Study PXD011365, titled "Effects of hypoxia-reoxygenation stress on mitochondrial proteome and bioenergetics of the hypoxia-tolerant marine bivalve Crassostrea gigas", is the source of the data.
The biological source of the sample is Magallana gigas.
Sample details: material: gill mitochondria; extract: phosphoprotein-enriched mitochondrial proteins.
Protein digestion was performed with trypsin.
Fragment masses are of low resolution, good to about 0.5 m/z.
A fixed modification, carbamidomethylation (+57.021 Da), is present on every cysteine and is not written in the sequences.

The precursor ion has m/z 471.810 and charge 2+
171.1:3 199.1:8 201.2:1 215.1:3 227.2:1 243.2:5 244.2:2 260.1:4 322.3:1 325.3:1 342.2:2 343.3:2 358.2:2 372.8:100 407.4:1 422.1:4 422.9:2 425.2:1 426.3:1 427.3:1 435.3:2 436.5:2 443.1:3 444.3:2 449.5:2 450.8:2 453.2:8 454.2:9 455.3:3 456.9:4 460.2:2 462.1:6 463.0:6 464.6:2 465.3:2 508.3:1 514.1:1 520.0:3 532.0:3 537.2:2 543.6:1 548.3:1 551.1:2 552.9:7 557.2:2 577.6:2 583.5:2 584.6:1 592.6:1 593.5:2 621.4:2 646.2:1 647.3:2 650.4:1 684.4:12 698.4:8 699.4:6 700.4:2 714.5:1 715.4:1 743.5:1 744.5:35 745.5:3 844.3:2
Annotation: 744.5 = y6; 372.8 = y6^2; 199.1 = b2 +VV; 171.1 = a2; 593.5 = a6; 745.5 = y6+i
Possible sequences:
- VVPVLLFR, probability 99%
Chemical formula: C47H79N11O9 | Explained intensity: 49% | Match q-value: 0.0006 | Order not shown by the fragments: P3-R8